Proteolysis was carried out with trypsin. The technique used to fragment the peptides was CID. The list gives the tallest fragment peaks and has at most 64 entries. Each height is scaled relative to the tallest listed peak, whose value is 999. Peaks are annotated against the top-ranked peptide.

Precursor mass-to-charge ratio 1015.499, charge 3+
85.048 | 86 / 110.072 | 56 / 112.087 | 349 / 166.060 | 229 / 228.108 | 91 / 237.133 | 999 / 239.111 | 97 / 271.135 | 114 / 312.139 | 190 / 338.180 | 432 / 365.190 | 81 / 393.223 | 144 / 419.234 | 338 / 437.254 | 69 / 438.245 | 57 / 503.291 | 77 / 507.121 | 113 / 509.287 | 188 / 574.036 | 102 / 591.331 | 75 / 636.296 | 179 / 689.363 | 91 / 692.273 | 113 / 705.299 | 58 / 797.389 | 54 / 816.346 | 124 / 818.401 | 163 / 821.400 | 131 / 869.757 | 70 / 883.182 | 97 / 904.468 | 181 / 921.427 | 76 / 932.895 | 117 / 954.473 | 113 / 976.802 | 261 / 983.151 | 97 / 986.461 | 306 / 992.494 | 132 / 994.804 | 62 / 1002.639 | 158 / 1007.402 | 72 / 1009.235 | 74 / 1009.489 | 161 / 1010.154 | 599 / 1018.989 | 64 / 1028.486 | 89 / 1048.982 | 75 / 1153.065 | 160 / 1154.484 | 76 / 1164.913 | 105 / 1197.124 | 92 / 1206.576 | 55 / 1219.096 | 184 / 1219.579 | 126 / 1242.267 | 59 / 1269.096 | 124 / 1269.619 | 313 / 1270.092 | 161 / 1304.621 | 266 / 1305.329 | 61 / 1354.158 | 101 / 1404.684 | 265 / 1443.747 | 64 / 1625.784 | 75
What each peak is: y4 = 503.291, y6 = 689.363, y20++ = 1153.065, y22++ = 1269.096, y23++ = 1304.621, y24++ = 1354.158, y25++ = 1404.684, b2 = 237.133, b3 = 338.180, b4 = 437.254, b8 = 797.389, b4-H2O = 419.234, b6-H2O = 591.331, b10-H2O = 992.494, b19-H2O++ = 1048.982, parent-H2O+++ = 1009.489, Imm-H = 110.072, Imm-R-NH3 = 112.087
First choice: VHTVATMGVNTEYFQHAVEIQGEVQTR
Certainty: 90%
Modified residues: none; Chemical formula: C132H206N38O43S; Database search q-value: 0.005; Precursor neutral mass: 3043.475 Da; Residues the ladder does not order: V1-H2, T6-M7, V9-Q21, G22-E23, V24-R27